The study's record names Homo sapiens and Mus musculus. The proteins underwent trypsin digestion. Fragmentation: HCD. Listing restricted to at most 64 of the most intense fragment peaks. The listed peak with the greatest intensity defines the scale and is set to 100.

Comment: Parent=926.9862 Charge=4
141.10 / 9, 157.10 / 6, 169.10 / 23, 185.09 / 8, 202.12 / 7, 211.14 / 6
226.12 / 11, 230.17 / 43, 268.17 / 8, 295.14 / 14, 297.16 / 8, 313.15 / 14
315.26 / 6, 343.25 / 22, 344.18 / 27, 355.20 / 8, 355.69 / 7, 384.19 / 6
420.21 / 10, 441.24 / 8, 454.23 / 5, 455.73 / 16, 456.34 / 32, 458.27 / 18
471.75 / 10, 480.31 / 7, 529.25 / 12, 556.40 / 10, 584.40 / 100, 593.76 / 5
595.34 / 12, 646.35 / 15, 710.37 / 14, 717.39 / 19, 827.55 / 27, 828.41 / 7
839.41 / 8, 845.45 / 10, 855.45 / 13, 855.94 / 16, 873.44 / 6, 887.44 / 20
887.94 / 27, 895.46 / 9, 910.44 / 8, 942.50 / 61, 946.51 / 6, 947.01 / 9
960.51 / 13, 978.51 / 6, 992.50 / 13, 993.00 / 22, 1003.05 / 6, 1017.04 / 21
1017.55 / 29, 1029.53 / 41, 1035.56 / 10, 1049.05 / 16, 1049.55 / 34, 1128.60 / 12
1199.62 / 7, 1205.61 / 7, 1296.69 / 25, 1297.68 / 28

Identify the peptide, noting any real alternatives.
(+229.16)-LHDDEAM(+15.99)ETEK(+229.16)PLLPSQPAVSPQASTPVSR
Match probability: 99%

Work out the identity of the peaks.
- 141.10: int. PA-CO
- 157.10: int. PS-CO
- 169.10: int. PA
- 185.09: int. PS
- 211.14: int. PL
- 226.12: int. QP
- 230.17: cleaved tag
- 268.17: int. PAV
- 295.14: int. PSQ-H2O
- 297.16: int. QPA
- 313.15: int. PSQ
- 315.26: a1
- 343.25: b1
- 355.20: int. PAVS
- 355.69: b4++
- 384.19: int. SQPA
- 420.21: b5++
- 441.24: y4-NH3
- 455.73: b6++
- 458.27: y4
- 471.75: y9++
- 480.31: b2
- 529.25: b7++
- 593.76: b8++
- 595.34: b3
- 646.35: y6
- 710.37: b4
- 717.39: y7
- 828.41: y8-NH3
- 839.41: b5
- 845.45: y8
- 887.44: b11++
- 887.94: b11++ M+1
- 910.44: b6
- 942.50: y9
- 992.50: b13++
- 993.00: b13++ M+1
- 1029.53: y10
- 1049.05: b14++
- 1049.55: b25+++
- 1128.60: y11
- 1199.62: y12
- 1296.69: y13
- 1297.68: y13 M+1

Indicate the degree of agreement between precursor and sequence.
The deviation from the calculated m/z of 926.9856 is +0.6 ppm.